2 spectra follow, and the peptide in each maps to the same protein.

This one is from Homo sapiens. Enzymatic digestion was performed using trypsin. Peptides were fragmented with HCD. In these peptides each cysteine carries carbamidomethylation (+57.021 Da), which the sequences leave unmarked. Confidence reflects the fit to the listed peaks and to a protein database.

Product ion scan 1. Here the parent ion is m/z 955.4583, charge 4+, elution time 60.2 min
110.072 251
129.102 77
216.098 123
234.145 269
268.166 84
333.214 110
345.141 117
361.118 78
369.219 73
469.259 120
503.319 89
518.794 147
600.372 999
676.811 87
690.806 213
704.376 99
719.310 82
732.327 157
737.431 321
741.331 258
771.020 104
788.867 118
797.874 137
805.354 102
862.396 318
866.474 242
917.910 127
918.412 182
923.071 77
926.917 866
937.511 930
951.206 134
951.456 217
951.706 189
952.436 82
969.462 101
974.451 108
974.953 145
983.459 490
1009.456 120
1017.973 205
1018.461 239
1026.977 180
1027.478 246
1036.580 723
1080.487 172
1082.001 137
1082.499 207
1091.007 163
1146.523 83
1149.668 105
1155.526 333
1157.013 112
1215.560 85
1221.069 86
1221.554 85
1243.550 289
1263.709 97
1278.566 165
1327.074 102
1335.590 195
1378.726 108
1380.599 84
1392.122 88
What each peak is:
y6+: 600.372
y9+: 937.511
b16++: 926.917
y10+: 1036.580
b17++: 983.459
b20++: 1155.526
y7+: 737.431
b15++: 862.396
b11+: 1243.550
y2+: 234.145
b13++: 741.331
immonium H: 110.072
b18++ iso1: 1027.478
y8+: 866.474
b18-NH3++: 1018.461
parent-NH3++++ iso1: 951.456
b12++: 690.806
b19-NH3++: 1082.499
b18-H2O++: 1017.973
b23++: 1335.590
parent-NH3++++ iso2: 951.706
b16-NH3++: 918.412
b18++: 1026.977
b10+: 1080.487
b22++: 1278.566
b19++: 1091.007
b13-H2O++: 732.327
y10++: 518.794
b17-NH3++: 974.953
b19-H2O++: 1082.001
b14++: 797.874
parent-NH3++++: 951.206
b16-H2O++: 917.910
int SQ: 216.098
y9++: 469.259
b9+: 1009.456
b14-H2O++: 788.867
int SQE: 345.141
y3+: 333.214
y13+: 1378.726
b17-H2O++: 974.451
y11+: 1149.668
b23-NH3++: 1327.074
b7+: 805.354
y12+: 1263.709
y5+: 503.319
b24++: 1392.122
a11+: 1215.560
b12+: 1380.599
int PGL: 268.166
b20-H2O++: 1146.523
b8+: 952.436
int MDN: 361.118
y1-H2O+: 129.102
y7++: 369.219
Interpretation: ERSGNFNFGAYHTLEEISQEMDNLVAEHPGLVSK [0.99]

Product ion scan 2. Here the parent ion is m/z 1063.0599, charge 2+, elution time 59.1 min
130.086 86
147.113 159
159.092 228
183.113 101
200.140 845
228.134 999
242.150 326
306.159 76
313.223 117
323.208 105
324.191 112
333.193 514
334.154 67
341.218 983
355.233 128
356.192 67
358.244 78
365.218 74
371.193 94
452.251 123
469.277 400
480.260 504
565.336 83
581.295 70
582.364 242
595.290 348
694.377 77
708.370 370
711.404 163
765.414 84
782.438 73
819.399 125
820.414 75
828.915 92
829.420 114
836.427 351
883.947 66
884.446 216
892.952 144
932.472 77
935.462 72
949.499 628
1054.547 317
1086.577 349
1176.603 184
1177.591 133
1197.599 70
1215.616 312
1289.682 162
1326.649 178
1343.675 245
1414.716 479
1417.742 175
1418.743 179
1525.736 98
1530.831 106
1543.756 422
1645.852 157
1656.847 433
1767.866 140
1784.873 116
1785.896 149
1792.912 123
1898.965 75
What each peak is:
b2+: 228.134
b3+: 341.218
a2+: 200.140
y2+: 333.193
y3+: 480.260
y11+: 1414.716
y13+: 1656.847
y12+: 1543.756
b4+: 469.277
y5+: 708.370
y6+: 836.427
y8+: 1086.577
y4+: 595.290
int LQ: 242.150
parent-NH3++: 1054.547
y9+: 1215.616
y10+: 1343.675
b5+: 582.364
immonium W: 159.092
y14-NH3++: 884.446
b10+: 1176.603
b12+ iso1: 1418.743
y10-NH3+: 1326.649
b12+: 1417.742
b6+: 711.404
b11+: 1289.682
y1+: 147.113
b14+: 1645.852
y14++: 892.952
y14-NH3+: 1767.866
int LLQ: 355.233
y6-NH3+: 819.399
b4-NH3+: 452.251
b15+: 1792.912
a3+: 313.223
y13++ iso1: 829.420
b3-NH3+: 324.191
b13+: 1530.831
b3-H2O+: 323.208
y12-H2O+: 1525.736
int QLE: 371.193
y13++: 828.915
y1-NH3+: 130.086
b7-NH3+: 765.414
b5-NH3+: 565.336
b6-NH3+: 694.377
int FW-CO: 306.159
y13-NH3++: 820.414
b7+: 782.438
y9-H2O+: 1197.599
int FW: 334.154
y14-H2O++: 883.947
Interpretation: NLLQLEAQEHLQLDFWK [0.99]

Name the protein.
Carboxypeptidase A2 (CPA2, P48052).

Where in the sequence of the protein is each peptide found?
NLLQLEAQEHLQLDFWK (40-56), ERSGNFNFGAYHTLEEISQEMDNLVAEHPGLVSK (113-146).

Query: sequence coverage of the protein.
Covered: 51 of 419 residues = 12%.